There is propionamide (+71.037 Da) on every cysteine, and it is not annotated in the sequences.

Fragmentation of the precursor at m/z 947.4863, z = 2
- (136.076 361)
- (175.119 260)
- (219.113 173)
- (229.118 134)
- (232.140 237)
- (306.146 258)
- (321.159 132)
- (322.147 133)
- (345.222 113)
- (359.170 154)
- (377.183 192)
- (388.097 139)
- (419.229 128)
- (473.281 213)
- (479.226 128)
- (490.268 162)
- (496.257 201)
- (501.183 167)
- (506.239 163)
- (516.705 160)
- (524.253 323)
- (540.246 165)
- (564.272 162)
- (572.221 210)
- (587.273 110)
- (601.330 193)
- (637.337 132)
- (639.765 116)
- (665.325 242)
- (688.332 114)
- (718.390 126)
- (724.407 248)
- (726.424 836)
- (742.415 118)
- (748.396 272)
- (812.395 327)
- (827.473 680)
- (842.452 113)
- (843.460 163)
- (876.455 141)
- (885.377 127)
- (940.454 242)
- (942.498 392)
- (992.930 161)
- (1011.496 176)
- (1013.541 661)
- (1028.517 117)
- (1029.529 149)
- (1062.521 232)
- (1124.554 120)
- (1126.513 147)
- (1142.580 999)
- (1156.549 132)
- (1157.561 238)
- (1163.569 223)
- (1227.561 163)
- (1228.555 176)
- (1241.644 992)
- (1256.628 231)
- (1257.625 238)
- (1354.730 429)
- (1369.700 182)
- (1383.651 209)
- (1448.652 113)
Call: unidentified

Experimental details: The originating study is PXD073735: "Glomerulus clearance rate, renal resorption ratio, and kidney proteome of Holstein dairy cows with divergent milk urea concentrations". organism=Bos taurus. Recorded for this sample: strain: German Holstein; material: kidney cortex and medulla; medium: total mixed ration, 15% crude protein. Cleavage enzyme: trypsin. MS instrument: Q Exactive HF.